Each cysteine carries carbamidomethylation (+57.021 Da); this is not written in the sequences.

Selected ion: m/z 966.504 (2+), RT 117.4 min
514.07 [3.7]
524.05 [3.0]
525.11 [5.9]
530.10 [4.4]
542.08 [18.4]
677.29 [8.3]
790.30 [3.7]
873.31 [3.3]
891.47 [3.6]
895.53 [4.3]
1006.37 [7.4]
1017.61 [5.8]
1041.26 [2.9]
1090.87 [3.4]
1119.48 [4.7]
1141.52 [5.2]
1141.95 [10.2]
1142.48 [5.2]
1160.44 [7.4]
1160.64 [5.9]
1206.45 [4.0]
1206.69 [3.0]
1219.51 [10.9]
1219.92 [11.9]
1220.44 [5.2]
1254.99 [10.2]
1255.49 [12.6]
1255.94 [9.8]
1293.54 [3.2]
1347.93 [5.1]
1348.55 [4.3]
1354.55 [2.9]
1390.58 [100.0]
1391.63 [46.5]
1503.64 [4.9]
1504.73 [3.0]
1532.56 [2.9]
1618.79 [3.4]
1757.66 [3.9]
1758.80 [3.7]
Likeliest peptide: ADQNLPSSLDTLFELLR, secure
Modifications: none
Formula: C85H138N22O29
Calculated monoisotopic mass: 1931.0000 Da
Bond coverage: 11 of 16
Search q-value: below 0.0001
Measured neutral mass: 1930.993 Da
Residues whose order the peaks leave open: A1-N4, E14-L16
Marked peaks: 514.07 (a5); 524.05 (b5-H2O); 525.11 (b5-NH3); 530.10 (y4); 542.08 (b5); 677.29 (y5); 790.30 (y6); 891.47 (y7); 1006.37 (y8); 1041.26 (b10); 1119.48 (y9); 1206.45 (y10); 1255.49 (b12); 1293.54 (y11); 1390.58 (y12); 1391.63 (y12 13C); 1503.64 (y13); 1504.73 (y13 13C); 1757.66 (b16); 1758.80 (b16 13C)

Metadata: The sample originates from Rhizobium cf. leguminosarum. Sample details: material: whole cell lysate; treatment: sulfoquinovose. The protein sample was treated with trypsin for digestion. Peptides were fragmented with CID and the spectra were recorded on LTQ Orbitrap Elite. Expect fragment mass errors of up to 0.5 m/z.